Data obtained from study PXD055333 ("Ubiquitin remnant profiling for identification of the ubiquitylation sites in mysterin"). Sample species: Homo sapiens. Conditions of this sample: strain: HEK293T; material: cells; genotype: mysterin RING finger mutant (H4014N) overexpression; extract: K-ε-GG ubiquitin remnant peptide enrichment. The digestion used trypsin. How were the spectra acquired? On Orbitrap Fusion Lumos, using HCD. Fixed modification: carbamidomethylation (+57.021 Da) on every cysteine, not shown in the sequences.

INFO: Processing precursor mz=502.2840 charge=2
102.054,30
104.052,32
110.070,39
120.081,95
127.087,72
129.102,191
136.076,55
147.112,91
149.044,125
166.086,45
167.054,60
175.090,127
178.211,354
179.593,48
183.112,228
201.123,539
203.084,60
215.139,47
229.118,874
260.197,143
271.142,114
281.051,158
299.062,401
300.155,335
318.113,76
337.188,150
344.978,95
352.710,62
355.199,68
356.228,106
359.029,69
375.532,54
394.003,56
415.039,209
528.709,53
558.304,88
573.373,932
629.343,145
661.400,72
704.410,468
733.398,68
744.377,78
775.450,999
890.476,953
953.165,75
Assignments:
147.112	y1+
260.197	y2+
573.373	y4+
704.410	y5+
352.710	y5++
775.450	y6+
890.476	y7+
229.118	b2+
300.155	b3+
744.377	b6+
129.102	y1-H2O+
201.123	a2+
175.090	internal AM-CO
203.084	internal AM
318.113	internal DAM
356.228	internal K(+114.04)L
558.304	internal MAK(+114.04)L
104.052	imm. M
Putative peptide: LDAMAK(+114.04)LK [0.99]
Modified residues: a diglycine remnant of ubiquitin on K6; Formula: C43H78N12O13S; Precursor mass error: +0.2 ppm; Intensity explained: 67%; Cleavages seen: 6 of 7; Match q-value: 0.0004; Protein's organism: Homo sapiens; Observed mass: 1002.553 Da; Residues the ladder does not order: A5-K6